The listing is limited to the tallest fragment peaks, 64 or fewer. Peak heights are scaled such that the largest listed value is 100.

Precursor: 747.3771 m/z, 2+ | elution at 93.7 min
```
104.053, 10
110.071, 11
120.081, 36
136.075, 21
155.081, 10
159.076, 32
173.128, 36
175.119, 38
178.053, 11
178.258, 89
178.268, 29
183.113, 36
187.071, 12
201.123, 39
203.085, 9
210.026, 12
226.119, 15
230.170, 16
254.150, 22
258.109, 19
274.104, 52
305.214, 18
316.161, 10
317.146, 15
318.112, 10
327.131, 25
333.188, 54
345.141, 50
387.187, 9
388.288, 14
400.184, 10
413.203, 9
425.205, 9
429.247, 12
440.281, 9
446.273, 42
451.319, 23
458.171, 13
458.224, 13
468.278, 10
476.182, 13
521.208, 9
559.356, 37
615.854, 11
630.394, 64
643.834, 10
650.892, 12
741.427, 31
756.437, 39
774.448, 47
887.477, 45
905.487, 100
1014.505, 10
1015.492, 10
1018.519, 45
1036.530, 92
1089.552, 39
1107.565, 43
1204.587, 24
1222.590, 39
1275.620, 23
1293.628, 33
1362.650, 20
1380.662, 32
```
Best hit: ISADAMM(+15.99)QALLGTR
Probability: 0.99
Mods: oxidation on M7
Formula: C61H108N18O21S2
Calculated mass: 1492.7378 Da
Precursor mass error: +1.2 ppm
Taxon: Mus musculus
Observed mass: 1492.740 Da
Order not shown by the fragments: M7-Q8, G12-T13
Fragment assignments: 104.05 M immonium; 159.08 internal-SA; 173.13 a2; 175.12 y1; 183.11 b2-H2O; 187.07 internal-AD; 201.12 b2; 203.09 internal-AM; 254.15 b3-H2O; 258.11 internal-ADA; 274.10 internal-SAD; 316.16 y3-NH3; 318.11 internal-DAM; 333.19 y3; 345.14 internal-SADA; 387.19 b4; 429.25 y4-NH3; 446.27 y4; 458.22 b5; 559.36 y5; 630.39 y6; 741.43 y7-NH3; 887.48 y8-H2O; 905.49 y8; 1018.52 y9-H2O; 1036.53 y9; 1089.55 y10-H2O; 1107.57 y10; 1204.59 y11-H2O; 1222.59 y11; 1275.62 y12-H2O; 1293.63 y12; 1362.65 y13-H2O; 1380.66 y13

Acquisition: The analysed material came from Mus musculus. Conditions of this sample: material: heart. Proteolysis was carried out with trypsin. MS instrument: Orbitrap Fusion Lumos | fragmentation: HCD.